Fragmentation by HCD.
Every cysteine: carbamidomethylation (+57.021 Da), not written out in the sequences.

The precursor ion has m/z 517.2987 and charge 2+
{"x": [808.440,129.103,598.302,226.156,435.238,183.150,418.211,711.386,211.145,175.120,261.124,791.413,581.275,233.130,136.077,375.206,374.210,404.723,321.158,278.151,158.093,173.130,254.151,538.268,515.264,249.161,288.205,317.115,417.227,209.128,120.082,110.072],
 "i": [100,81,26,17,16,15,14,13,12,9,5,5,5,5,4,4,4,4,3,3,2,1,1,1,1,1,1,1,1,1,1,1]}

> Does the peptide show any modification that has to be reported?
No, none.

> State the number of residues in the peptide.
It contains 8 residues.

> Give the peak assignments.
Y immonium 136.08
y1-NH3 158.09
y1 175.12
internal PL-CO 183.15
b2-NH3 209.13
internal PL 211.15
b2 226.16
internal YP-CO 233.13
internal YP 261.12
y2-NH3 321.16
internal PLY 374.21
y6²⁺ 404.72
y3-H2O 417.23
y3-NH3 418.21
y3 435.24
y4-NH3 581.28
y4 598.30
y5 711.39
y6-NH3 791.41
y6 808.44

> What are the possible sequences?
PKPLYPYR
Confidence in the match: 99%

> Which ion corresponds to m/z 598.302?
The ion y4 accounts for m/z 598.302: the last 4 residues (YPYR), charge 1+.